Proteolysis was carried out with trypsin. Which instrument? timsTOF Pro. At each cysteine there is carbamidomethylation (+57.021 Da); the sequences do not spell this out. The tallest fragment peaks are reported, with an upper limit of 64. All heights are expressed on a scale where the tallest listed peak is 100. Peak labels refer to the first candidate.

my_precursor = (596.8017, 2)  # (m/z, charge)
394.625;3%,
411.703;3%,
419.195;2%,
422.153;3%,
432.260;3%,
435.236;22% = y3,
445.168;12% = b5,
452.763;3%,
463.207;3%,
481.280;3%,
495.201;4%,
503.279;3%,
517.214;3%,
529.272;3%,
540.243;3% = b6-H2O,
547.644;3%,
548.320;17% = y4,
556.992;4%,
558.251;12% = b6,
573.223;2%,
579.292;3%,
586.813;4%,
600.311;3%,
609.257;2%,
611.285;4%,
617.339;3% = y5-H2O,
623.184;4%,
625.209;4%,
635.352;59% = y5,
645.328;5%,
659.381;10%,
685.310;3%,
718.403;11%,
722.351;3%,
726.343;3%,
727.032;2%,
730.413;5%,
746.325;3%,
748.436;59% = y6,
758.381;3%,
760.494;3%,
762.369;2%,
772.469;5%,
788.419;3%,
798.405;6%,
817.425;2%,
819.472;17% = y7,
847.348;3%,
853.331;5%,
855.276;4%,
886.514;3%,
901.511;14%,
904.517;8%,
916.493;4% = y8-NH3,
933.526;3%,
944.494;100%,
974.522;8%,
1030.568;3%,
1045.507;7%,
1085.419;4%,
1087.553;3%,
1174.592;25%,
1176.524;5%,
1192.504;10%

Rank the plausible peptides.
DSGNALSLPYR
Estimated confidence: 99%

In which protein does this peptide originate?
B30.2/SPRY domain-containing protein (L917_13431, W2KQK4), residues 5406 to 5416 (not unique: other genes encoding it, 4).